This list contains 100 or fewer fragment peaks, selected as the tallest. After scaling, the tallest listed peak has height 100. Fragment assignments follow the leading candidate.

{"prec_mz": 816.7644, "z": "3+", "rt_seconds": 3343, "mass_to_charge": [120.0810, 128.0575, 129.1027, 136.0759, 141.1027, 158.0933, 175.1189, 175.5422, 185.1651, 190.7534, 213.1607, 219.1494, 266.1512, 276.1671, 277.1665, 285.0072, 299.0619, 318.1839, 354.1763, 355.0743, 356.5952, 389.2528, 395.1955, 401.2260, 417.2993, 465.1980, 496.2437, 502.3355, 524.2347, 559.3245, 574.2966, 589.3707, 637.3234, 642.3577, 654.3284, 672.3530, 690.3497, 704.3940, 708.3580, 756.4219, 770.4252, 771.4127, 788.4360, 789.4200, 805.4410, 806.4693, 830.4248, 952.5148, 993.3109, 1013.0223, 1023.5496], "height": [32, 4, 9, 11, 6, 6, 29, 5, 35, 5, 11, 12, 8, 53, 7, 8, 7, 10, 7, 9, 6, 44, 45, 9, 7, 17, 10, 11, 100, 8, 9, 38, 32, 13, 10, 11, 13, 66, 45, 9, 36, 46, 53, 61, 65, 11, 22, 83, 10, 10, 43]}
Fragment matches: 175.1189 = y1 +R, 276.1671 = y2 +T, 389.2528 = y3 +I, 502.3355 = y4 +L, 589.3707 = y5 +S, 704.3940 = y6 +D, 805.4410 = y7 +T, 952.5148 = y8 +F, 1023.5496 = y9 +A, 830.4248 = y15^2+, 318.1839 = b3 +FVA, 690.3497 = b7, 789.4200 = b8 +V, 158.0933 = y1-NH3, 401.2260 = b4-H2O, 771.4127 = b8-H2O, 219.1494 = a2, 266.1512 = internal PPA, 395.1955 = internal PPAE, 524.2347 = internal PPAEE, 637.3234 = internal PPAEEL, 120.0810 = imm(F)
Best match: FVATQ(deam)AAVPPAEELAFTDSLITR (moderate) / FVATQAAVPPAEELAFTDSLITR at M+1 (very weak)
Source protein: Geranylgeranyl transferase type-2 subunit alpha (RABGGTA, Q92696)
Residues: 151-173
Species: Homo sapiens
Measured neutral mass: 2447.271 Da

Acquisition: Biological source: Homo sapiens. Protein cleavage by trypsin. Tandem mass spectra were obtained by HCD.